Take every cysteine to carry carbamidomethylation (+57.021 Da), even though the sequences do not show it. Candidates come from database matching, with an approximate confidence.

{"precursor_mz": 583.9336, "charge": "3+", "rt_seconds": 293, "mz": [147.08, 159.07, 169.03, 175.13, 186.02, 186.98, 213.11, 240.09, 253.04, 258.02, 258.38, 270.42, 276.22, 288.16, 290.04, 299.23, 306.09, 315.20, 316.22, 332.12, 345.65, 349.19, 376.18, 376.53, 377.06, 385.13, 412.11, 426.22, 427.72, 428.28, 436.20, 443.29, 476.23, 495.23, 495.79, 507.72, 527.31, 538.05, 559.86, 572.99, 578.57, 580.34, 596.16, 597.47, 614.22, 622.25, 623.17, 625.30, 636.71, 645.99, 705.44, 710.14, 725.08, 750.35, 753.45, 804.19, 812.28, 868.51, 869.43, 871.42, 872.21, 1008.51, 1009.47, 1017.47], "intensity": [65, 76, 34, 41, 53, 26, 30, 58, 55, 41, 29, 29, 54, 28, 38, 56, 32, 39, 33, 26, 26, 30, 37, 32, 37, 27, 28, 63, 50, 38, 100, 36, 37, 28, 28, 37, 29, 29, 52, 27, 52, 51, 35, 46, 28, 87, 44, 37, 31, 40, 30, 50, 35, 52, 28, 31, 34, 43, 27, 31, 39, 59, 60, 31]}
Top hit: KGEQNGQEEKWCEK
Match confidence: 0.99
Calculated monoisotopic mass: 1748.7788 Da | Precursor error: +0.1 ppm | Intensity explained: 32% | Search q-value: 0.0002 | Species: Homo sapiens | Order taken from the database: K1-G2
Fragment annotation:
436.20,y3
622.25,y4
159.07,W immonium
147.08,y1
1008.51,y7
276.22,y2
186.02,b2
750.35,y5
597.47,y9^2+
623.17,y4 isotope
315.20,b3
443.29,b4
871.42,b8
213.11,b4-18^2+
495.79,y7-18^2+
614.22,b6

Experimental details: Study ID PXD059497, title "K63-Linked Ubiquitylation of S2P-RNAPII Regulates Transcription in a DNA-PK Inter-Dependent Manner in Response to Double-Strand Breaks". The material is from Homo sapiens. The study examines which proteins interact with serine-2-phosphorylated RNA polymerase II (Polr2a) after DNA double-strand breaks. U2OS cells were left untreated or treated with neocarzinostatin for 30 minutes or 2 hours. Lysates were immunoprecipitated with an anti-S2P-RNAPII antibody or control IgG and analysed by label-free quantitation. Sample conditions: strain: U2OS; material: cell lysate immunoprecipitate; treatment: neocarzinostatin; time: 2 h; antibody: S2P-RNAPII; extract: immunoprecipitation, on-bead digestion. Proteins were proteolysed with trypsin. Spectra from Orbitrap Fusion Lumos, fragmentation method HCD. Fragment m/z values are accurate only to about 0.5.